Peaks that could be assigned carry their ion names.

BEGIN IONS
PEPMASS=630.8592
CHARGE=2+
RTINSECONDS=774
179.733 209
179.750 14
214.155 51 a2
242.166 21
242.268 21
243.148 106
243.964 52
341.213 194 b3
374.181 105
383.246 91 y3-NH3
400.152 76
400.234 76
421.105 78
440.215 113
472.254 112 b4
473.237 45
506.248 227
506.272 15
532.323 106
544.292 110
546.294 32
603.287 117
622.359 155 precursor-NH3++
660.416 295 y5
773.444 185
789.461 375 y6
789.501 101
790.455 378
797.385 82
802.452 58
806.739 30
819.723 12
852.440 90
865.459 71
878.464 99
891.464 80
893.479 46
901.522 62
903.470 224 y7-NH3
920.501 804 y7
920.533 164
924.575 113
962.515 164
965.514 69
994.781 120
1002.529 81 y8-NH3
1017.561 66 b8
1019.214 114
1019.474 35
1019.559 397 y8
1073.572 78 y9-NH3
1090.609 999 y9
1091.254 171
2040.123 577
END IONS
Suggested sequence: (cam)-IAVMELFRPK
Reliability: fair, 80%
Not ruled out: n/a
Measured neutral mass: 1259.704 Da

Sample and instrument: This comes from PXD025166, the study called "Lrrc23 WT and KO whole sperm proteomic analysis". Source species: Mus musculus. Sample conditions: material: sperm; genotype: Lrrc23 knockout; extract: urea lysate, trypsin digest. Digestion of the proteins employed trypsin. Note that the instrument was timsTOF Pro.